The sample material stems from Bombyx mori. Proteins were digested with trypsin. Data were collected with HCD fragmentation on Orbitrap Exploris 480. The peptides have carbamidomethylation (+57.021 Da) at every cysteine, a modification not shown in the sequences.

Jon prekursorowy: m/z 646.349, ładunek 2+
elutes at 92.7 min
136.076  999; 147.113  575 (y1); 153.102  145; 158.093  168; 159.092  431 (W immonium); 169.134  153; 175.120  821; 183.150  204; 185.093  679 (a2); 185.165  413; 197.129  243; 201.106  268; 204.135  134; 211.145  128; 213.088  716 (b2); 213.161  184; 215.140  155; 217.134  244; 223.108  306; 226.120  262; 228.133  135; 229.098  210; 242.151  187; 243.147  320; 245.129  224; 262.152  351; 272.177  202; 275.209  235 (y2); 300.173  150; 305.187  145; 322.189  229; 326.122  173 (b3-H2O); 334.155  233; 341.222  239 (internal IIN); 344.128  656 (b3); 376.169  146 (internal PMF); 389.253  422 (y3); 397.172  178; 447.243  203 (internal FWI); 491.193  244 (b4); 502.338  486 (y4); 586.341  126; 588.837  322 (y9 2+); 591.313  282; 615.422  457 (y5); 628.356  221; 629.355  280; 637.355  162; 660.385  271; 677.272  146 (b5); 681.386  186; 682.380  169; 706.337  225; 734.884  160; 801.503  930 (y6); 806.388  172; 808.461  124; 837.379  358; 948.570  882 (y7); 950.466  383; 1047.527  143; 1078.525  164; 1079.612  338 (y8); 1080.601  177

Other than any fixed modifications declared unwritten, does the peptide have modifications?
No.

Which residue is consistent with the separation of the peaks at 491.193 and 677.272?
A difference of 186.079 is observed; it matches tryptophan (W), residue mass 186.079.

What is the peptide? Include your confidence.
DPMFWIINKK
Est. probability: 99%

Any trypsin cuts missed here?
1: after K9.

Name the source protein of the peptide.
Arylphorin subunit alpha (A0A8R2C8Y4), residues 406 to 415.